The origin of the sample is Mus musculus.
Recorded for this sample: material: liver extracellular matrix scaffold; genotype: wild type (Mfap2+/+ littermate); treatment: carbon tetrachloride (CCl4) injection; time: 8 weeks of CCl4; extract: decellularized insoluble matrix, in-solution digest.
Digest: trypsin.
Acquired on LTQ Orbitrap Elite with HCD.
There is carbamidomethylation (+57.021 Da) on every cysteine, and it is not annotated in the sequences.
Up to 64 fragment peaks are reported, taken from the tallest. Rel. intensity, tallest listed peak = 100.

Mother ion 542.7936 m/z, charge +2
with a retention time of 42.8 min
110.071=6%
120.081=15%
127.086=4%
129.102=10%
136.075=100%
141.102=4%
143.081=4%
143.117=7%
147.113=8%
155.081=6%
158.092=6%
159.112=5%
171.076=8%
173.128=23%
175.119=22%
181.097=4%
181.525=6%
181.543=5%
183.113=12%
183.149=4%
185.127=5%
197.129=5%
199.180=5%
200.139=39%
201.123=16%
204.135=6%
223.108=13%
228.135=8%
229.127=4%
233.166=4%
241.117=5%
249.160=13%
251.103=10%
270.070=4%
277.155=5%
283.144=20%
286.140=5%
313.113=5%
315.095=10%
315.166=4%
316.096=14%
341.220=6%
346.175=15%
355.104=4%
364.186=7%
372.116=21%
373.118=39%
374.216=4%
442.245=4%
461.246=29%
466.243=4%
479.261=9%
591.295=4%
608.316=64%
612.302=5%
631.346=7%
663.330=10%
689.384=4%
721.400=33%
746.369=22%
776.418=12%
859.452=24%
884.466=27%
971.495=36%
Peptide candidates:
1. ISYLFSQAR	confident
Mods: none; Formula: C50H77N13O14; Mass error: +1.2 ppm; Share of listed intensity explained: 54%; Bond coverage: 7 of 8; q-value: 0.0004; Protein match: Interferon-activable protein 204 (Ifi204, P0DOV2); Observed mass: 1083.573 Da
Annotation: 120.08 imm. F; 136.08 imm. Y; 158.09 y1-NH3; 173.13 a2; 175.12 y1; 183.11 b2-H2O; 201.12 b2; 223.11 int(SY-CO); 229.13 y2-NH3; 249.16 int(YL-CO); 251.10 int(SY); 277.16 int(YL); 346.18 b3-H2O; 364.19 b3; 374.22 y3; 461.25 y4; 591.30 y5-NH3; 608.32 y5; 721.40 y6; 884.47 y7; 971.50 y8